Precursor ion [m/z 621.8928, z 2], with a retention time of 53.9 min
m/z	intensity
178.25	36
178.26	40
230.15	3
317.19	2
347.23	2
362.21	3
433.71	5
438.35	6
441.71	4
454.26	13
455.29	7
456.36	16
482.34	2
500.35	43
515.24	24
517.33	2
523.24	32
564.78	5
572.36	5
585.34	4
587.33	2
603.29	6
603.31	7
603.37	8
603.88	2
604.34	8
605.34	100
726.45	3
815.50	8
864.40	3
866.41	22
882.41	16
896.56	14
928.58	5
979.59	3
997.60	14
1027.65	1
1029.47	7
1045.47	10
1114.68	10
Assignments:
ion	m/z
y3 +TKV	347.23
y5 +GI	517.33
y8 +GQL	815.50
y9 +L	928.58
y10 +V	1027.65
y11 +S	1114.68
b7	726.45
b9 +GI	896.56
b10 +T	997.60
b10-H2O	979.59
Proposed peptides:
- KSVLGQLGITKV (confidence 0.90)
PTMs: none; Share of listed intensity explained: 12%; Cleavages seen: 7 of 11; Protein match: Alpha-1-antitrypsin (SERPINA1, P01009); Residues: 324-335; Taxon: Homo sapiens; Residues whose order the peaks leave open: G5-L7, G8-I9, K11-V12

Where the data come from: Source species: Homo sapiens. Conditions of this sample: material: brain tumor tissue; clinical group: medulloblastoma; extract: HLA class I immunoprecipitation (W6/32). The workflow contained no protease digestion step. Fragmentation by CID; spectra measured on Orbitrap Fusion Lumos.